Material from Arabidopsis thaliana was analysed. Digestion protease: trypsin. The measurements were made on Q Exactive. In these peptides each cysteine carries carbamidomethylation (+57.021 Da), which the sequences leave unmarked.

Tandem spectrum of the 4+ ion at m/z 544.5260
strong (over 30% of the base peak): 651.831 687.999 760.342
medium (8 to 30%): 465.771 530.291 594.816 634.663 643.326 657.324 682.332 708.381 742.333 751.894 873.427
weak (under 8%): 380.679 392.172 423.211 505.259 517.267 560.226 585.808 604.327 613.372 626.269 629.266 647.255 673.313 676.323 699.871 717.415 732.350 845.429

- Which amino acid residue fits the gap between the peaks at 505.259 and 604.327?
  That is a gap of 99.068, so it matches valine (V) (residue mass 99.068).

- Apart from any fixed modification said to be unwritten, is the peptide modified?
  No modifications to list.

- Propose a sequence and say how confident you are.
  #1 ICRNESINEEGRLVLGCR [confident]

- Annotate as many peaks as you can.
  380.68 b6(2+), 392.17 y3, 465.77 y8(2+), 505.26 y4, 530.29 y9(2+), 560.23 CRNE internal, 585.81 y10-H2O(2+), 594.82 y10(2+), 604.33 y5, 634.66 y16(3+), 643.33 y11-NH3(2+), 651.83 y11(2+), 673.31 b5, 688.00 y17(3+), 699.87 y12-NH3(2+), 708.38 y12(2+), 717.42 y6, 732.35 a6, 742.33 b6-H2O, 751.89 y13(2+), 760.34 b6, 845.43 a7, 873.43 b7

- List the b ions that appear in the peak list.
  b5, b6 and b7.

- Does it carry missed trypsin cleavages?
  2 missed: after R3 and R12.